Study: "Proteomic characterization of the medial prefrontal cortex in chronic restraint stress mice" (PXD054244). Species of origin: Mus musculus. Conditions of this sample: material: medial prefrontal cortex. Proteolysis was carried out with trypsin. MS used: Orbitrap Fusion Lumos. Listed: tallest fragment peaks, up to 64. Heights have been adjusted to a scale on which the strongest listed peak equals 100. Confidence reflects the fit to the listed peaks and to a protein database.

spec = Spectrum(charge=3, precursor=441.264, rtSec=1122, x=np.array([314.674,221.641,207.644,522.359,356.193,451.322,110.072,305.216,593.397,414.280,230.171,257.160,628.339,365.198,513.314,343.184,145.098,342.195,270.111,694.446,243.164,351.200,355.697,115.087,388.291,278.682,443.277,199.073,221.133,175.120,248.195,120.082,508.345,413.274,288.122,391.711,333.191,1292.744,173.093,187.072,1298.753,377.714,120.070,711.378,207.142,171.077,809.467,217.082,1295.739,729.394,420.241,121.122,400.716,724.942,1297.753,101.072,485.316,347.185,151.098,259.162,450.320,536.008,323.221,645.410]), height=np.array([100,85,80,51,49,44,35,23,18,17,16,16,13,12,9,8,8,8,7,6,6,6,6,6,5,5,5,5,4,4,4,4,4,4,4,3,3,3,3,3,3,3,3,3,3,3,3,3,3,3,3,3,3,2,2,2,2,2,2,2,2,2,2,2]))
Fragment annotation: 451.322 [y1], 522.359 [y2], 593.397 [y3], 694.446 [y4], 809.467 [y5], 221.641 [b1(2+)], 513.314 [b2], 257.160 [b2(2+)], 628.339 [b3], 314.674 [b3(2+)], 729.394 [b4], 365.198 [b4(2+)], 400.716 [b5(2+)], 711.378 [b4-H2O], 356.193 [b4-H2O(2+)], 391.711 [b5-H2O(2+)], 414.280 [a1], 485.316 [a2], 145.098 [internal TA-CO], 173.093 [internal TA], 187.072 [internal AD], 199.073 [internal DT-H2O], 217.082 [internal DT], 270.111 [internal ADT-H2O], 288.122 [internal ADT], 110.072 [immonium H], 305.216 [whole tag]
Putative peptide: (+304.21)-HADTAAK(+304.21)
Probability: 0.99
Calculated mass: 1320.7647 Da
Cleavages seen: 6 of 6
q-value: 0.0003
Measured neutral mass: 1320.770 Da